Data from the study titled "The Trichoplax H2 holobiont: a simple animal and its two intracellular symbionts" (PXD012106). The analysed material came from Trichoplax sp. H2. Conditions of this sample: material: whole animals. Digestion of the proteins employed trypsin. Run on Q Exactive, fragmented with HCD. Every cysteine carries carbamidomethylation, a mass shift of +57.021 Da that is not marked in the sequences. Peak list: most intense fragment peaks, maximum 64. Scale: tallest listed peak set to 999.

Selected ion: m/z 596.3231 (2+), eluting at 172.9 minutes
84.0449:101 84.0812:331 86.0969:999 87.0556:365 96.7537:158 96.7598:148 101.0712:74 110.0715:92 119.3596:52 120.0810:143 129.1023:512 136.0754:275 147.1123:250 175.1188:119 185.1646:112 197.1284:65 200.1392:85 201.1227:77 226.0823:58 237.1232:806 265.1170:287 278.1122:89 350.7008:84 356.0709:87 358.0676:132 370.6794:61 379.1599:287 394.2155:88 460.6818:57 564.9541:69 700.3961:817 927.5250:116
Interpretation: TYNLPVSEIR (confidence 0.90)
Modified residues: none
Formula: C53H86N14O17
Theoretical neutral mass: 1190.6295 Da
Precursor mass error: +1.8 ppm
Bonds covered: 4 of 9
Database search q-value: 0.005
Neutral mass: 1190.632 Da
Order not fixed by the main ion series: T1-Y2, P5-I9
Identified fragments:
Imm-E-H2O	84.04
Imm-L/I	86.10
Imm-N	87.06
Imm-Y	136.08
y1	175.12
internal-PV	197.13
a2	237.12
b2	265.12
internal-YN	278.11
y6++	350.70
b3	379.16
y6	700.40
y8	927.53